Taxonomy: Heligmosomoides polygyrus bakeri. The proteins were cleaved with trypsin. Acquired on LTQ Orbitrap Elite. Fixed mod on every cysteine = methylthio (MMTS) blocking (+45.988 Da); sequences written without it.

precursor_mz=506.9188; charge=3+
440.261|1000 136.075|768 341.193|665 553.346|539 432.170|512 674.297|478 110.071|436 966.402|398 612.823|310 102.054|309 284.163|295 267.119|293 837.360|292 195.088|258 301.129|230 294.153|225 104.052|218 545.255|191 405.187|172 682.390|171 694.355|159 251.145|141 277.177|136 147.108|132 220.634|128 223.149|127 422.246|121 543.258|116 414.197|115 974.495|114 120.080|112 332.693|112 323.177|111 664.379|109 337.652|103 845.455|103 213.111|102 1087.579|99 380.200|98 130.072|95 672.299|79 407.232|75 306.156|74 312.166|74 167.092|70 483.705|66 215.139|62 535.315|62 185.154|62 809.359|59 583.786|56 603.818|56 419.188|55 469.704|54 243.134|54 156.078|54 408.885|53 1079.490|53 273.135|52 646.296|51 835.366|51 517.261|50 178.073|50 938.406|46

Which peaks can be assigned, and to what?
102.054 [E immonium]; 104.052 [M immonium]; 110.071 [H immonium]; 136.075 [Y immonium]; 167.092 [int GH-CO]; 195.088 [int GH]; 215.139 [int IE-CO]; 220.634 [y4++]; 243.134 [int IE]; 267.119 [a2]; 273.135 [b4++]; 277.177 [y5++]; 301.129 [int YH]; 332.693 [y6-H2O++]; 337.652 [b5++]; 341.193 [y3]; 408.885 [y10+++]; 419.188 [b6++]; 432.170 [b3]; 440.261 [y4]; 483.705 [b7++]; 517.261 [a4]; 543.258 [int YHIE]; 545.255 [b4]; 553.346 [y5]; 603.818 [y10-H2O++]; 612.823 [y10++]; 664.379 [y6-H2O]; 674.297 [b5]; 682.390 [y6]; 694.355 [y11++]; 837.360 [b6]; 845.455 [y7]; 938.406 [a7]; 966.402 [b7]; 974.495 [y8]; 1079.490 [b8]; 1087.579 [y9]

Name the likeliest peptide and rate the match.
1) MYHIEYEIVGHK (confidence 0.99)